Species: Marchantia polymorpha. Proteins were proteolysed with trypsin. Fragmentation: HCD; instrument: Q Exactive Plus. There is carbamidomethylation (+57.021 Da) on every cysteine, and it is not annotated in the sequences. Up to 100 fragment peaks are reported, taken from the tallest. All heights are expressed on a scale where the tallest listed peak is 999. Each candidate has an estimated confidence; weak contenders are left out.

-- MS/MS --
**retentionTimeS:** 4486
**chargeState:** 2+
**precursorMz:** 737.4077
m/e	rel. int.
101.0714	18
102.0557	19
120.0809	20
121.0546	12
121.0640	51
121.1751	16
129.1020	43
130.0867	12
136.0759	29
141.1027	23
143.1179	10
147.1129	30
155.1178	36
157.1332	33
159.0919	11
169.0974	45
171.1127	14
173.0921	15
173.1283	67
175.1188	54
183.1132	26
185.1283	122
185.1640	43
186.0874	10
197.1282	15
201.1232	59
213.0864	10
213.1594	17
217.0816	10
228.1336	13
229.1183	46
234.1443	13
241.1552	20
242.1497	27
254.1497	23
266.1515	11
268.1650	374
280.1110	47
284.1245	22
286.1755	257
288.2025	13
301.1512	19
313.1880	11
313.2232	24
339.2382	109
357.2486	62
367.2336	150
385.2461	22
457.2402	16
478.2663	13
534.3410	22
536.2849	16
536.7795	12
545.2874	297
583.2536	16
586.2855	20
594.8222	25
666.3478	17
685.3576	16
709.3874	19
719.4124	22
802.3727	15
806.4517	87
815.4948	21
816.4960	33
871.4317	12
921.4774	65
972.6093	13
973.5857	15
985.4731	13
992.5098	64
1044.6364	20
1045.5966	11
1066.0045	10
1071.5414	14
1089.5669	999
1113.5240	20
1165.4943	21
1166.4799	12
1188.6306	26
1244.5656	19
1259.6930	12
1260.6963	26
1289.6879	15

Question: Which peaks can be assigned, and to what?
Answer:
Imm-Q 101.07
Imm-F 120.08
int PA-CO 141.10
a2 157.13
int PA 169.10
int AT 173.09
int TV-CO 173.13
y1 175.12
int TV-H2O 183.11
b2 185.13
int VI-CO 185.16
int GQ 186.09
int VP 197.13
int TV 201.12
int VI 213.16
b3-H2O 268.17
int PAN[Deamidated] 284.12
b3 286.18
y2 288.20
a4 357.25
b4-H2O 367.23
b4 385.25
y4 534.34
y10-H2O^2 536.28
y10-NH3^2 536.78
y10^2 545.29
y11^2 594.82
y6 719.41
y7 806.45
y8 921.48
y9 992.51
y10 1089.57
y11 1188.63
y12 1289.69

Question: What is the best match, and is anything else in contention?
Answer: LATVPAN[Deamidated]SGQFVIR 99%

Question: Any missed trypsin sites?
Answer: No site was missed.

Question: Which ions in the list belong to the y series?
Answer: y1, y2, y4, y6, y7, y8, y9, y10, y11 and y12.